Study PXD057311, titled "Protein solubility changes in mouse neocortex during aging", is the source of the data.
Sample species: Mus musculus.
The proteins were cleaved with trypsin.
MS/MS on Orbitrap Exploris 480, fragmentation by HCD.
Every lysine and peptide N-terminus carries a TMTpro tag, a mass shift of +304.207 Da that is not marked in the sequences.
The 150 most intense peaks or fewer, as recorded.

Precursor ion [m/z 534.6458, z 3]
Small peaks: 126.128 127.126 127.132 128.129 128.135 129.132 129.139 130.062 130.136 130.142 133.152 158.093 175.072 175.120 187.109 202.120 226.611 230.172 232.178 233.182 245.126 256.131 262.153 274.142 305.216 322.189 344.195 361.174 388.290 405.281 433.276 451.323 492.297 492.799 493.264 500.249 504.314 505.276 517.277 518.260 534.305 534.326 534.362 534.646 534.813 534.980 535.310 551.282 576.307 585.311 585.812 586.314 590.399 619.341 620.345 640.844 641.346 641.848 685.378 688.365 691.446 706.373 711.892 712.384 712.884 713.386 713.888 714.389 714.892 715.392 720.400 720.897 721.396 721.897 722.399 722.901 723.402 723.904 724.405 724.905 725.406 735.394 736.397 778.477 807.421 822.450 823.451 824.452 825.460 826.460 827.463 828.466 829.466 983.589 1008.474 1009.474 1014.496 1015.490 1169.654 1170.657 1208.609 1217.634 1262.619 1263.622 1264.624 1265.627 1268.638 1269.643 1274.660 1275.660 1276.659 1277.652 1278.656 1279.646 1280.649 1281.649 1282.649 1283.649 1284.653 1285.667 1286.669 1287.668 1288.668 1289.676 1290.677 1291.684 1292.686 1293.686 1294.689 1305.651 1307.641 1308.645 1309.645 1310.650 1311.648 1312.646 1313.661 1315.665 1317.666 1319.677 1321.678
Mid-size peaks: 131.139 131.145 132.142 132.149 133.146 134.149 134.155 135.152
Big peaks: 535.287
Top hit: QADSTSTRK
Confidence in the match: fairly confident
Other contenders: none close
Mods: only the fixed ones | Elemental formula: C54[13C]14H118N16[15N]4O23 | Precursor mass error: +7.9 ppm | Cleavages seen: 6 of 8 | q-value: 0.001 | Measured neutral mass: 1600.916 Da | Residues whose order the peaks leave open: S6-R8
Fragment matches: 126.13 (reporter) | 127.13 (reporter) | 127.13 (reporter) | 128.13 (reporter) | 128.14 (reporter) | 129.13 (reporter) | 129.14 (reporter) | 130.14 (reporter) | 130.14 (reporter) | 131.14 (reporter) | 131.15 (reporter) | 132.14 (reporter) | 132.15 (reporter) | 133.15 (reporter) | 133.15 (reporter) | 134.15 (reporter) | 134.16 (reporter) | 135.15 (reporter) | 305.22 (cleaved tag) | 405.28 (a1) | 433.28 (b1) | 451.32 (y1) | 492.30 (y6^2+) | 492.80 (y6^2+ isotope) | 504.31 (b2) | 534.65 (precursor^3+) | 534.98 (precursor^3+ isotope) | 535.31 (precursor^3+ 2nd isotope) | 576.31 (b8^2+) | 590.40 (y2-17) | 619.34 (b3) | 620.35 (b3 isotope) | 688.37 (b4-18) | 691.45 (y3-17) | 706.37 (b4) | 778.48 (y4-17) | 807.42 (b5) | 983.59 (y6) | 1169.65 (y8) | 1170.66 (y8 isotope)